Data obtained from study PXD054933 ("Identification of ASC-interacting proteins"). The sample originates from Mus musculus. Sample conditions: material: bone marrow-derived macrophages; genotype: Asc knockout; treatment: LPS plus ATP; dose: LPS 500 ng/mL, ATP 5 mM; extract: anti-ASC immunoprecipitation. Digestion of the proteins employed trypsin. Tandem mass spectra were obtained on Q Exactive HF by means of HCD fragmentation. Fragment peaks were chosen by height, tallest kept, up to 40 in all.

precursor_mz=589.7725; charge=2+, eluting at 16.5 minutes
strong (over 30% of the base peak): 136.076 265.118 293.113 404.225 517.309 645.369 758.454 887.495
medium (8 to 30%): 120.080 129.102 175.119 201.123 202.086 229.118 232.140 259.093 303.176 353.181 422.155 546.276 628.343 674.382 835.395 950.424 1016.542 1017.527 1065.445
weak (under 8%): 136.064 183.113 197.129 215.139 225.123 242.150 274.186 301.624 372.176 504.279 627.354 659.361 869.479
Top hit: LDDC[+58.0055]GLTEVR
Confidence: probable, 90%
Protein's organism: Mus musculus
Measured neutral mass: 1177.530 Da
Identified fragments: 175.119 = y1 | 201.123 = a2 | 229.118 = b2 | 274.186 = y2 | 504.279 = y4 | 674.382 = y6 | 835.395 = y7 | 950.424 = y8 | 1065.445 = y9
Further peaks fit a co-eluting peptide: YEELQITAGR (2+), giving 232.140 = y2 | 293.113 = b2 | 303.176 = y3 | 404.225 = y4 | 422.155 = b3 | 517.309 = y5 | 645.369 = y6 | 758.454 = y7 | 887.495 = y8 | 1016.542 = y9